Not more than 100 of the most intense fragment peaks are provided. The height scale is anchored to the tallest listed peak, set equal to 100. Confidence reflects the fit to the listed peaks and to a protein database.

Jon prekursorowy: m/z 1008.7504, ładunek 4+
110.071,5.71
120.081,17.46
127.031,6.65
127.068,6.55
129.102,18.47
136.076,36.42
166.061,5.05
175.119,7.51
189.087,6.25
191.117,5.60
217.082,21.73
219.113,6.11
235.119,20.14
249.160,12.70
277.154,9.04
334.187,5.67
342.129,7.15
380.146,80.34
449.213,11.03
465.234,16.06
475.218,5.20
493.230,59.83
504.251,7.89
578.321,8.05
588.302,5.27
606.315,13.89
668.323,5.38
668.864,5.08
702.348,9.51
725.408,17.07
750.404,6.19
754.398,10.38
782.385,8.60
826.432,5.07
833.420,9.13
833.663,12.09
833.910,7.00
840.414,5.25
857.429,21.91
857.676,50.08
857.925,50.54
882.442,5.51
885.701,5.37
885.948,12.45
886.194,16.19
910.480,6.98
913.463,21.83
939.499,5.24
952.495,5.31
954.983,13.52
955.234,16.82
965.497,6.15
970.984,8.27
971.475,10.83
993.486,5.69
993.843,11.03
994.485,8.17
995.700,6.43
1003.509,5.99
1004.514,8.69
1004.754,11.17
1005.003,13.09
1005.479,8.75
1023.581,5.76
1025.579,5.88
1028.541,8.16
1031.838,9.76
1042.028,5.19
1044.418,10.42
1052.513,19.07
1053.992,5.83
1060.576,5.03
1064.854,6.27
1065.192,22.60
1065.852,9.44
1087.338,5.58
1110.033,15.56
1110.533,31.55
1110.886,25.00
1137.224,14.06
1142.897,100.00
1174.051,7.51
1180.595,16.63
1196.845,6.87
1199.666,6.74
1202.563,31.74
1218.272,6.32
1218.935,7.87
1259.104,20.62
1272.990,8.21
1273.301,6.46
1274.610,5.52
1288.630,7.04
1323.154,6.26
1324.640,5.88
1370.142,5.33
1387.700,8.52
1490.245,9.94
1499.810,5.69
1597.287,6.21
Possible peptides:
#1 SEYILPHVDGYLKLGQDYDC(pam)SDIHLAVNSRPTWR	fairly high, 90%
Modifications: propionamide on C20; Monoisotopic mass: 4030.9636 Da; Precursor error: +2.2 ppm; Intensity explained: 54%; Protein's organism: Akkermansia muciniphila; Measured neutral mass: 4030.972 Da
Annotated peaks:
175.12 → y1
1199.67 → y10
668.86 → y11++
725.41 → y12++
826.43 → y14++
913.46 → y15++
970.98 → y16++
1052.51 → y17++
1110.03 → y18++
1174.05 → y19++
1202.56 → y20++
1259.10 → y21++
1323.15 → y22++
882.44 → y22+++
993.49 → y25+++
1031.84 → y26+++
1064.85 → y27+++
1110.53 → y28+++
1142.90 → y29+++
1180.60 → y30+++
1218.27 → y31+++
217.08 → b2
380.15 → b3
493.23 → b4
606.32 → b5
840.41 → b7
939.50 → b8
1274.61 → b11
1387.70 → b12
475.22 → b4-H2O
588.30 → b5-H2O
189.09 → a2
465.23 → a4
578.32 → a5
235.12 → int PH
249.16 → int YI-CO
277.15 → int YI
334.19 → int PHV
449.21 → int PHVD
110.07 → imm H
136.08 → imm Y
1065.19 → y27+++ M+1

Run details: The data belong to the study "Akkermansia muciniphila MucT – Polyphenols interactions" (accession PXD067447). Sample source (organism): Akkermansia muciniphila ATCC BAA-835. Sample conditions: strain: MucT (ATCC BAA-835); material: cells; medium: basal medium; treatment: vehicle control; time: 21 h. The proteins had been digested by trypsin. Mass spectrometer Orbitrap Exploris 480, fragmentation HCD.